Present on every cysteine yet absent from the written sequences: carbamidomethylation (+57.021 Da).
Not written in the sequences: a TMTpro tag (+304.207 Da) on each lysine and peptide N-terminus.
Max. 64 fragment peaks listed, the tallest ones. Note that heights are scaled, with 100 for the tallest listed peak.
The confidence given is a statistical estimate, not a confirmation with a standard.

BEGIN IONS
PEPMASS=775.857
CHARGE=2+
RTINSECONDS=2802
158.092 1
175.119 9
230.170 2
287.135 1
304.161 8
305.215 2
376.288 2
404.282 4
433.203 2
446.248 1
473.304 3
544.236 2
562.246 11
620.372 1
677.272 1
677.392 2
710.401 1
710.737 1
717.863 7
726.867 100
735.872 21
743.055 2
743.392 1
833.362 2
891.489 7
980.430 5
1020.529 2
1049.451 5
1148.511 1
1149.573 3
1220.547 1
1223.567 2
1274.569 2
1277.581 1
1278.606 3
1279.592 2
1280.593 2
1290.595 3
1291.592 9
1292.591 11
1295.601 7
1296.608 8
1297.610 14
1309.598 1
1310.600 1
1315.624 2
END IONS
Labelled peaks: 175.119 is y1 +R, 304.161 is y2 +E, 433.203 is y3 +E, 562.246 is y4 +E, 677.272 is y5 +D, 833.362 is y7 +GV, 980.430 is y8 +F, 404.282 is b1 +V, 158.092 is y1-17, 287.135 is y2-17, 544.236 is y4-18, 1049.451 is y9-98, 473.304 is b2-98, 620.372 is b3-98, 677.392 is b4-98, 891.489 is b6-98, 1020.529 is b7-98, 1149.573 is b8-98, 1278.606 is b9-98, 376.288 is a1, 726.867 is p-98^2, 305.215 is whole tag
Shortlist:
#1 VS[Phospho]FGVDEEER, firm, 99%
Modified residues: phosphorylation on S2; Chemical formula: C57[13C]7H101N14[15N]2O26P; Monoisotopic mass: 1549.6986 Da; Backbone bonds with an ion: 8 of 9; Protein: MICOS complex subunit MIC25 (CHCHD6, Q9BRQ6); Protein's organism: Homo sapiens; Measured neutral mass: 1549.699 Da; Residues whose order the peaks leave open: G4-V5

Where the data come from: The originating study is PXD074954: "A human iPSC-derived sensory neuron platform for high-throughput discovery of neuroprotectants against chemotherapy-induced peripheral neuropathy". Species sampled: Homo sapiens. The sample: run type: fraction series; extract: Fe-NTA phosphopeptide enrichment; fraction: 19. Cleavage enzyme: trypsin. Acquisition: HCD on Orbitrap Ascend.